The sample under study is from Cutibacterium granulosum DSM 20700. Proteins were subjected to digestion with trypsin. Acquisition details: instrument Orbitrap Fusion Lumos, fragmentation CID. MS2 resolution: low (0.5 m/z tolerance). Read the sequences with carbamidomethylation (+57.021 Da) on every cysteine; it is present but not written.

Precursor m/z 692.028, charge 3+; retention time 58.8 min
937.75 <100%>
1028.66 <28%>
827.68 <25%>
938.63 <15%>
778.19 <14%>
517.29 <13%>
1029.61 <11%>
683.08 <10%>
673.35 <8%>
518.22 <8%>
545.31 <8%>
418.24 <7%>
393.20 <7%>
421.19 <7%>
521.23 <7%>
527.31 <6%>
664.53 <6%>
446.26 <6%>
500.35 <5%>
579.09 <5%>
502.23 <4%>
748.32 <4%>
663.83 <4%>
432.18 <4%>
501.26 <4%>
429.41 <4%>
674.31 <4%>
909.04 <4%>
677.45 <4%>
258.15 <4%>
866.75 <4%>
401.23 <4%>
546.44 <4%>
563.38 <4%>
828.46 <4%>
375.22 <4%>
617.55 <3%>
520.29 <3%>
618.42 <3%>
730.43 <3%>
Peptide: SIGYVDLGEANPHKVGFGTL
Certainty: probable
PTMs: none; Molecular formula: C94H144N24O29; Cleavages seen: 6 of 19; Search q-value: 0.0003
Fragment ions:
mz,ion
258.15,b3
421.19,b4
502.23,b5-H2O
520.29,b5
663.83,y13++
677.45,b13++
730.43,b7-H2O
748.32,b7
778.19,y15++
827.68,y16++
909.04,y17++
937.75,y18++